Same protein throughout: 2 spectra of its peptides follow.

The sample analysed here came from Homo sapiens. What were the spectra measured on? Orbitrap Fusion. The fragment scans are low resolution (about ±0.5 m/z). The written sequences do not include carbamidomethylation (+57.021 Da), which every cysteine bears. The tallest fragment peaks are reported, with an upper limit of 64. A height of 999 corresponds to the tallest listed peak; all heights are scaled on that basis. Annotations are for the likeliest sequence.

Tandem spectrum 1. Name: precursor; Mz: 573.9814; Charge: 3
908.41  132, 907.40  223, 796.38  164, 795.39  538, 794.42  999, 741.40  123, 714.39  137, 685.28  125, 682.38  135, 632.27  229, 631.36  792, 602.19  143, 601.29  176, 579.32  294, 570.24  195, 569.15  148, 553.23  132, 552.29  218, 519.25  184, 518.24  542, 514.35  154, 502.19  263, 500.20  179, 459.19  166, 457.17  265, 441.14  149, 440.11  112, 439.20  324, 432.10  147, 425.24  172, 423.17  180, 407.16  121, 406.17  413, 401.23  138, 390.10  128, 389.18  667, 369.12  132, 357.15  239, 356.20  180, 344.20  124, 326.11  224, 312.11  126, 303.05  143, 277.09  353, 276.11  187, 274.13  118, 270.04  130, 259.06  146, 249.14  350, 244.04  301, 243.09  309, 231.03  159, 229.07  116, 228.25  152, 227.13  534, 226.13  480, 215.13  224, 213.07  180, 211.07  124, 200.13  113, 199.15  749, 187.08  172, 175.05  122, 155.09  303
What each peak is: y1+ (155.09); y2+ (226.13); y3+ (389.18); y4+ (518.24); y5+ (631.36); y6+ (794.42); y7+ (907.40); b2+ (227.13); b3+ (356.20); b4+ (457.17); b5+ (570.24); b6+ (685.28); y4-H2O+ (500.20); b4-H2O+ (439.20); b5-H2O+ (552.29); a2+ (199.15); y3+ isotope (390.10); b4-H2O+ isotope (440.11); y4+ isotope (519.25); y6+ isotope (795.39); y7+ isotope (908.41)
Proposed sequence: LLETIDQLYLEYAK(+8.01)
Reliability: 99%

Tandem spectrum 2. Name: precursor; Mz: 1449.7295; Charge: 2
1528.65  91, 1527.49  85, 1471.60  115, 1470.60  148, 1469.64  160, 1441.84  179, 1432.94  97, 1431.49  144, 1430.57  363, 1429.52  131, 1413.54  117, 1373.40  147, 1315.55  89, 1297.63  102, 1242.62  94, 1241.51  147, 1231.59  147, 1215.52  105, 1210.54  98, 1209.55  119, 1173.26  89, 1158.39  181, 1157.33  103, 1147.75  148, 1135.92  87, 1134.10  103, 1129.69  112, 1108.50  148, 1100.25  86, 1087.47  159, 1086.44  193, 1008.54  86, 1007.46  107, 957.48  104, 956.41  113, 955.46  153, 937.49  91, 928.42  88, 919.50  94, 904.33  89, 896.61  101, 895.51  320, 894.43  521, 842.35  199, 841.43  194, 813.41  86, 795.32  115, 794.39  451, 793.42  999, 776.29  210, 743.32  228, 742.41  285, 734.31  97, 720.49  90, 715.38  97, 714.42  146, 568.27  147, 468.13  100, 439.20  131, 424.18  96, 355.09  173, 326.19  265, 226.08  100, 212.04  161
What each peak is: y2+ (212.04); y3+ (326.19); y4+ (439.20); y5+ (568.27); y7+ (793.42); y8+ (894.43); y9+ (1007.46); y10+ (1108.50); y11+ (1209.55); y13+ (1469.64); y21++ (1147.75); b6+ (742.41); b7+ (841.43); b8+ (955.46); b9+ (1086.44); b12+ (1315.55); b13+ (1429.52); b4-H2O+ (424.18); b8-H2O+ (937.49); b12-H2O+ (1297.63); a6+ (714.42); a7+ (813.41); y7+ isotope (794.39); y8+ isotope (895.51); b8+ isotope (956.41); y9+ isotope (1008.54); b9+ isotope (1087.47); y11+ isotope (1210.54); y13+ isotope (1470.60)
Proposed sequence: IVQTYHVNMAGTNPYTTITPQEINGK(+8.01)
Reliability: 99%

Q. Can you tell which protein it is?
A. Alpha-actinin-1 (ACTN1, P12814).

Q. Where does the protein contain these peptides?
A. LLETIDQLYLEYAK (503-516), IVQTYHVNMAGTNPYTTITPQEINGK (578-603).

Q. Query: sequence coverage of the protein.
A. In residues: 40 of 892, or 4%.